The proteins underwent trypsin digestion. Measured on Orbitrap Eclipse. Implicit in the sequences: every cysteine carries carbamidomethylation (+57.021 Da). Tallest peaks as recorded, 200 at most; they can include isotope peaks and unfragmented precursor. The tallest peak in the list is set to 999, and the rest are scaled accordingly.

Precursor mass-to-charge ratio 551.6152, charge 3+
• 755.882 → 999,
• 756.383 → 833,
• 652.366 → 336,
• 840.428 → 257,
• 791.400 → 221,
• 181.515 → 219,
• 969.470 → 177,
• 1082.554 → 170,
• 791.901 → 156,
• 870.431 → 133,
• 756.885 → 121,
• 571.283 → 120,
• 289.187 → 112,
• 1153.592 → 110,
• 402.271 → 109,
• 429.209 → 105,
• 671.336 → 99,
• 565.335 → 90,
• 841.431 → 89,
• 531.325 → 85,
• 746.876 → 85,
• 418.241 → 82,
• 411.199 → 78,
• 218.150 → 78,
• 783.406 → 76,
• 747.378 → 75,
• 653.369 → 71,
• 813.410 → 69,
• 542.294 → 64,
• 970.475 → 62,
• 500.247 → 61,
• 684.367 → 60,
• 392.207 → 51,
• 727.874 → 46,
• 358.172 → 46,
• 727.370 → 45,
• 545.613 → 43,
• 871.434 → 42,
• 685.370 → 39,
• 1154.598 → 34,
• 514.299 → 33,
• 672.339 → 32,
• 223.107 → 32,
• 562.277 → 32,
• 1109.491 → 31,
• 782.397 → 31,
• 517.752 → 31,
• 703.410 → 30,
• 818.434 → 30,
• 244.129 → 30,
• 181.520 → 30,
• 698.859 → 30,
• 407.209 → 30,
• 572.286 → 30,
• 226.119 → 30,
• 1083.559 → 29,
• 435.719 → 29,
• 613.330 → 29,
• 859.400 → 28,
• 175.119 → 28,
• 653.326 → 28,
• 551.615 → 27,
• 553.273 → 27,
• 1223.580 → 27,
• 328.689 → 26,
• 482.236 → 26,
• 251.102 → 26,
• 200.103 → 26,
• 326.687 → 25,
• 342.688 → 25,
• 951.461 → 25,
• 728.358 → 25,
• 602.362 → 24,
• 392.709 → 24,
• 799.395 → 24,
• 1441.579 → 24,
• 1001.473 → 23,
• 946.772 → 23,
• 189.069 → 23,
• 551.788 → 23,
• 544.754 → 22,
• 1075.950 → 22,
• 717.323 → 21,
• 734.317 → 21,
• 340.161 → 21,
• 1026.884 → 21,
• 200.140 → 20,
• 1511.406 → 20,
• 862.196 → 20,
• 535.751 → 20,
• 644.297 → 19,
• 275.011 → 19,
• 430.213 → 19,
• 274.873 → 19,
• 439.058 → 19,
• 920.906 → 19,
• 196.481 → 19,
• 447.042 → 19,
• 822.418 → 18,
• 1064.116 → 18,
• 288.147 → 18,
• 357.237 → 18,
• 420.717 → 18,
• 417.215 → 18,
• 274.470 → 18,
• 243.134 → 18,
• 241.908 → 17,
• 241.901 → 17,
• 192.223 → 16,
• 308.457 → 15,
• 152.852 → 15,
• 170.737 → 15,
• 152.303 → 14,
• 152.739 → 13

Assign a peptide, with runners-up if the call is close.
AAGGDKALEGMSYIAAK
Estimated probability: 99%

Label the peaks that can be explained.
m/z 218.150: y2+
m/z 289.187: y3+
m/z 402.271: y4+
m/z 565.335: y5+
m/z 652.366: y6+
m/z 326.687: y6++
m/z 783.406: y7+
m/z 392.207: y7++
m/z 840.428: y8+
m/z 420.717: y8++
m/z 969.470: y9+
m/z 1082.554: y10+
m/z 1153.592: y11+
m/z 698.859: y13++
m/z 727.370: y14++
m/z 755.882: y15++
m/z 791.400: y16++
m/z 200.103: b3+
m/z 500.247: b6+
m/z 571.283: b7+
m/z 684.367: b8+
m/z 342.688: b8++
m/z 813.410: b9+
m/z 407.209: b9++
m/z 870.431: b10+
m/z 435.719: b10++
m/z 1001.473: b11+
m/z 544.754: b12++
m/z 200.140: y2-H2O+
m/z 822.418: y8-H2O+
m/z 951.461: y9-H2O+
m/z 746.876: y15-H2O++
m/z 782.397: y16-H2O++
m/z 482.236: b6-H2O+
m/z 553.273: b7-H2O+
m/z 535.751: b12-H2O++
m/z 545.613: precursor-H2O+++
m/z 551.615: precursor+++
m/z 189.069: GM internal
m/z 223.107: SY-CO internal
m/z 243.134: LE internal
m/z 244.129: DK internal
m/z 251.102: SY internal
m/z 358.172: GGDK internal
m/z 392.709: y7++ 13C
m/z 572.286: b7+ 13C
m/z 653.369: y6+ 13C
m/z 685.370: b8+ 13C
m/z 727.874: y14++ 13C
m/z 747.378: y15-H2O++ 13C
m/z 756.383: y15++ 13C
m/z 756.885: y15++ 13C2
m/z 791.901: y16++ 13C
m/z 841.431: y8+ 13C
m/z 871.434: b10+ 13C
m/z 970.475: y9+ 13C
m/z 1083.559: y10+ 13C
m/z 1154.598: y11+ 13C
Further peaks fit a co-eluting peptide: TM(ox)NKVVFDTALTAAR/3 at m/z 551.96, with y1+ 175.119, y4+ 418.241, y5+ 531.325, y6+ 602.362, y7+ 703.410, y8+ 818.434